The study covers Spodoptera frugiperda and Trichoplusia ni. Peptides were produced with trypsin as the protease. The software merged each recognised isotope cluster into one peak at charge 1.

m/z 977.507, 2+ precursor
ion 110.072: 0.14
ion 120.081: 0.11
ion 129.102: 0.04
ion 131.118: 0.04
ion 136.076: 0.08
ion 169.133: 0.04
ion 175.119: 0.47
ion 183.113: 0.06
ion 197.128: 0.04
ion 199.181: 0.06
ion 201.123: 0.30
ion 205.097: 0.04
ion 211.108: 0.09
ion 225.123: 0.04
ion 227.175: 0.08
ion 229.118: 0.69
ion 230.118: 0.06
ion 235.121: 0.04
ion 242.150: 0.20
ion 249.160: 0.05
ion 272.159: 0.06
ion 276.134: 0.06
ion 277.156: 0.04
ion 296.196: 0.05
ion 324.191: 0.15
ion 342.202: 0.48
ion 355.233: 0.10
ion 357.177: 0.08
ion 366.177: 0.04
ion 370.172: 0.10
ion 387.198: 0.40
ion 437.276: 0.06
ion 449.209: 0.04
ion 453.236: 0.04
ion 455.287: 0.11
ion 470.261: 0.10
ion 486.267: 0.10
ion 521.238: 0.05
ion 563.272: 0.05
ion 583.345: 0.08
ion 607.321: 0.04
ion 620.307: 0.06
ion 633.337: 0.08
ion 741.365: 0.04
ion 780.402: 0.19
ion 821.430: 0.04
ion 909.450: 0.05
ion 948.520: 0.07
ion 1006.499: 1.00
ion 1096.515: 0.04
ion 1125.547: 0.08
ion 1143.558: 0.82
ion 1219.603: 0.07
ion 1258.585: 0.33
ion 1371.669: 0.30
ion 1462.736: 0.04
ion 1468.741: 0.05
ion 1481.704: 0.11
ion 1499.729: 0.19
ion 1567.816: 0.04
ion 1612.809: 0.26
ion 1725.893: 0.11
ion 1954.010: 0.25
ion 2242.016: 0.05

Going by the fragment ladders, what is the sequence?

The precursor sits at m/z 977.507 with charge 2+, so the neutral mass is 1952.999 Da.

y ions, from the C-terminus, starting at water plus a proton (19.018):
y1 175.119: +156.101 = R
y3 387.198: +212.079 = a gap consistent with D + P
y4 486.267: +99.069 = V
y5 633.337: +147.070 = F
y6 780.402: +147.065 = F
y7 909.450: +129.048 = E
y8 1006.499: +97.049 = P
y9 1143.558: +137.059 = H
y10 1258.585: +115.027 = D
y11 1371.669: +113.084 = L/I
y12 1499.729: +128.060 = Q
y13 1612.809: +113.080 = L/I
y14 1725.893: +113.084 = L/I
Whole peptide (MH+) minus the last y ion: 228.11 = a gap consistent with D + L/I, or E + V

b series, N-terminal end first, starting from the mass of a proton (1.007):
b2 229.118: +228.111 = a gap consistent with D + L/I, or E + V, or M + P
b3 342.202: +113.084 = L/I
b4 455.287: +113.085 = L/I
b5 583.345: +128.058 = Q
b ion 948.520: +365.175 = a gap that this step does not resolve
b ion 1468.741: +520.221 = a gap that this step does not resolve
b ion 1567.816: +99.075 = V
The whole peptide (MH+ - H2O) lies 368.18 above the last b ion, matching a gap that this step does not resolve

From these steps alone: [228.111]LLQLDHPEFFV[212.079]R. Any L could be I.

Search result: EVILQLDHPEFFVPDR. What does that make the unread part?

EV weighs 228.111, for the gap of 228.111.
PD weighs 212.080, for the gap of 212.079.
Calculated mass 1953.000 Da; observed 1952.999 Da.

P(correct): 99%
Marked peaks: 110.07: imm(H), 120.08: imm(F), 169.13: int(VP-CO), 175.12: y1+, 197.13: int(VP), 199.18: int(IL-CO), 201.12: a2+, 211.11: b2-H2O+, 227.18: int(IL), 229.12: b2+, 235.12: int(HP), 242.15: int(LQ), 324.19: b3-H2O+, 342.20: b3+, 355.23: int(ILQ), 357.18: int(QLD), 366.18: int(LDH), 370.17: y3-NH3+, 387.20: y3+, 437.28: b4-H2O+, 455.29: b4+, 470.26: int(LQLD), 486.27: y4+, 521.24: int(PEFF), 563.27: y9-H2O++, 583.35: b5+, 620.31: int(PEFFV), 633.34: y5+, 741.37: y12-H2O++, 780.40: y6+, 909.45: y7+, 948.52: b8+, 1006.50: y8+, 1125.55: y9-H2O+, 1143.56: y9+, 1258.59: y10+, 1371.67: y11+, 1468.74: b12+, 1481.70: y12-H2O+, 1499.73: y12+, 1567.82: b13+, 1612.81: y13+, 1725.89: y14+, 1954.01: precursor+